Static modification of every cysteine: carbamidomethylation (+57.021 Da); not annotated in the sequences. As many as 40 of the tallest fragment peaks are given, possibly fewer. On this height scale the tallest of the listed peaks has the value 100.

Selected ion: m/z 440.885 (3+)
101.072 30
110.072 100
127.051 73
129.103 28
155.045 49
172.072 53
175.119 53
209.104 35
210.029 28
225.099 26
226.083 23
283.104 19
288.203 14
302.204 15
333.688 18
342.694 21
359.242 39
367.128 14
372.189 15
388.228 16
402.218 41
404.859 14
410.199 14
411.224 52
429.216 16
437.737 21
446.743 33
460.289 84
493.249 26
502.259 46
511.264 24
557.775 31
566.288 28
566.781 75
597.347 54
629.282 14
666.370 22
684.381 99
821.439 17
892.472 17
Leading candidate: GNQEAHSHTALR (prob. 0.99)
Modifications: none
Formula: C53H85N21O19
Monoisotopic mass: 1319.6331 Da
Intensity explained: 77%
Bond coverage: 10 of 11
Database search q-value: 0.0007
Protein match: Serpin family F member 2 (SERPINF2, A0A452RKW1)
Position in protein: 53-64
Measured neutral mass: 1319.633 Da
Residues whose order the peaks leave open: G1-N2
Annotated peaks: 101.07: imm Q, 110.07: imm H, 155.05: b2-NH3, 172.07: b2, 175.12: y1, 209.10: int AH, 225.10: int HS, 283.10: b3-NH3, 288.20: y2, 333.69: y6-H2O 2+, 342.69: y6 2+, 359.24: y3, 402.22: y7-H2O 2+, 411.22: y7 2+, 437.74: y8-H2O 2+, 446.74: y8 2+, 460.29: y4, 502.26: y9-H2O 2+, 511.26: y9 2+, 566.29: y10-H2O 2+, 566.78: y10-NH3 2+, 597.35: y5, 666.37: y6-H2O, 684.38: y6, 821.44: y7, 892.47: y8

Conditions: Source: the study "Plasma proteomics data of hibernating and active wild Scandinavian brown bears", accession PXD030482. This sample is of Ursus arctos arctos origin. The sample: material: blood plasma (EDTA); extract: 50K MWCO filter permeate. Protease for the digest: trypsin. The mass spectrometer used was Q Exactive HF, with HCD as the fragmentation method.